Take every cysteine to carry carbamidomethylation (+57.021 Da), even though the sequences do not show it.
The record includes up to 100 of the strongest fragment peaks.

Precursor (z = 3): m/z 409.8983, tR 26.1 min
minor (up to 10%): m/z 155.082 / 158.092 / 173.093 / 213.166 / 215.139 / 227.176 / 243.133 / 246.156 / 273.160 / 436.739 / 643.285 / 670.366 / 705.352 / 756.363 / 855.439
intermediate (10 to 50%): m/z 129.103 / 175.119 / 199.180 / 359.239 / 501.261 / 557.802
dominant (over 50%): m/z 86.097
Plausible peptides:
  IIEANGRDIAR 99%
Mods: none
Molecular formula: C51H90N18O17
Mass error: -0.1 ppm
Bonds covered: 6 of 10
Precursor neutral mass: 1226.673 Da
Order not fixed by the main ion series: A4-D8
Marked peaks: 175.119: y1, 246.156: y2, 359.239: y3, 436.739: y8^2+, 501.261: y9^2+, 557.802: y10^2+, 227.176: b2, 158.092: y1-NH3, 670.366: y6-NH3, 855.439: y8-NH3, 199.180: a2, 215.139: int(IE-CO), 243.133: int(IE), 86.097: imm(L/I)

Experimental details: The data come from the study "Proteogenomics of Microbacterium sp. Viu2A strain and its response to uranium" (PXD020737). Source species: Microbacterium sp. Recorded for this sample: strain: Viu2A. Enzyme: trypsin. Measured on Q Exactive HF.